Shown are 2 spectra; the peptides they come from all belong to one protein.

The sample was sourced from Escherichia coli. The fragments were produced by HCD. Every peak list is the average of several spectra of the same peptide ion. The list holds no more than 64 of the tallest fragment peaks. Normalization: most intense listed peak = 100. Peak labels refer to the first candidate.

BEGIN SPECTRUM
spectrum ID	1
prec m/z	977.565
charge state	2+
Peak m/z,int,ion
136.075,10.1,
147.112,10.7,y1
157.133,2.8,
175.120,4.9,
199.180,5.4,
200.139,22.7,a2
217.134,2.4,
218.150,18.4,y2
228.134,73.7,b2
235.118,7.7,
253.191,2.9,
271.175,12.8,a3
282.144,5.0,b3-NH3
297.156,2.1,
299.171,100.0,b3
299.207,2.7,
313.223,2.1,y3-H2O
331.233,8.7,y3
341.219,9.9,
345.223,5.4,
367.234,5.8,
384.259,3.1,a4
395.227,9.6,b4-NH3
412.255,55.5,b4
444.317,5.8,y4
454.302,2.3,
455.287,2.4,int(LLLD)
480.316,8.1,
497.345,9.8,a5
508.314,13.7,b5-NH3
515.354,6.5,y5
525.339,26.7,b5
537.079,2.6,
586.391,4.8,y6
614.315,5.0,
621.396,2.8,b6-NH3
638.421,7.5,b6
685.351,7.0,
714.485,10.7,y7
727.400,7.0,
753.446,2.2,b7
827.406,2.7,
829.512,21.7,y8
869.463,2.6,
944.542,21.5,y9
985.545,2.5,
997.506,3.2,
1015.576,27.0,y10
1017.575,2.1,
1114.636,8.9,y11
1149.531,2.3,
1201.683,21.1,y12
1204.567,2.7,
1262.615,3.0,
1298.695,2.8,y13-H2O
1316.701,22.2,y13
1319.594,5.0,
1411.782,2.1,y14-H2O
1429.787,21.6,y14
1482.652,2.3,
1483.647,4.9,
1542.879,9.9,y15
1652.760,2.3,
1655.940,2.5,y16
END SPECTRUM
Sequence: NLALLLDSVAN[+0.9840]DKAALIAK
Reliability: confident

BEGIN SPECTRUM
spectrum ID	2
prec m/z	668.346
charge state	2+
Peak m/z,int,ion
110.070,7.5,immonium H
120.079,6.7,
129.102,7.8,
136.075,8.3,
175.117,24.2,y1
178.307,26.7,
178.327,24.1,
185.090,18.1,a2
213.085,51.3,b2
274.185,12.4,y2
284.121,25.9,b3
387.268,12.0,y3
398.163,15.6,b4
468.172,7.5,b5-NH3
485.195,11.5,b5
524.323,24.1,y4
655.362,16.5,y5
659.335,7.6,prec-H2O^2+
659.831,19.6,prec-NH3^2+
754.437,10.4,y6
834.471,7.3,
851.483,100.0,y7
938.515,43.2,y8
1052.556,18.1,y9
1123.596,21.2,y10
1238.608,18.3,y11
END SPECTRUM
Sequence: PDANSPVMHLVR
Reliability: confident

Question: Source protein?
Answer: Cytosol non-specific dipeptidase (pepD, P15288).

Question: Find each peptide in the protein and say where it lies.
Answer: NLALLLDSVANDKAALIAK (297-315), PDANSPVMHLVR (401-412).

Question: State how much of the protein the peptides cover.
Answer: Out of 485 residues, 31; that is 6%.